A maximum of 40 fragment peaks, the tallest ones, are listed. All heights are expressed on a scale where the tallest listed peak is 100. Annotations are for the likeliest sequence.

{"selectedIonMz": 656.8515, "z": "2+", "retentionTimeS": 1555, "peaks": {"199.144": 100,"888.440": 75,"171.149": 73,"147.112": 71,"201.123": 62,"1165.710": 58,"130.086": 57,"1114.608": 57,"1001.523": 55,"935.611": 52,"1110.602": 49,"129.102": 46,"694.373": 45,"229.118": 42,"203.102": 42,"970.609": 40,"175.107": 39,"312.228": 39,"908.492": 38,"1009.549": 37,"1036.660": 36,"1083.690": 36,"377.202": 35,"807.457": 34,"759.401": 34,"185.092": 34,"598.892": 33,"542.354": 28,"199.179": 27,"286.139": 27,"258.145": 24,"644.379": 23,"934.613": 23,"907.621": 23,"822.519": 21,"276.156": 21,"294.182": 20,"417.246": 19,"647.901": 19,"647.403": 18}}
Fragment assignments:
y1 147.112
y2 294.182
y6 694.373
y7 807.457
y9 1009.549
y10 1110.602
b2 203.102
y1-H2O 129.102
y1-NH3 130.086
b2-H2O 185.092
b3-H2O 286.139
b10-H2O 1001.523
a2 175.107
a3 276.156
First choice: TTTTTLTGEIFK
Probability: 0.99
PTMs: none
Calculated monoisotopic mass: 1311.6922 Da
Precursor mass error: -2.9 ppm
Cleavages seen: 6 of 11
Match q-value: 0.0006
Taxon: Eubacterium maltosivorans
Observed mass: 1311.688 Da
Likely also present: VVLLEDVQNVGK (2+), giving b2 199.144, b3 312.228, y4 417.246, y7 759.401, y8 888.440, y10 1114.608

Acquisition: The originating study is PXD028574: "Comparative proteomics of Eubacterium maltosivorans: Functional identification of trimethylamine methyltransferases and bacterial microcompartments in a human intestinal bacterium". Derived from Eubacterium maltosivorans. Sample details: material: cells; medium: basal medium with 2.5 g/L peptone and 2.5 g/L yeast extract; time: late exponential phase. The proteins underwent trypsin digestion. Recorded with HCD fragmentation (instrument: Orbitrap Exploris 480).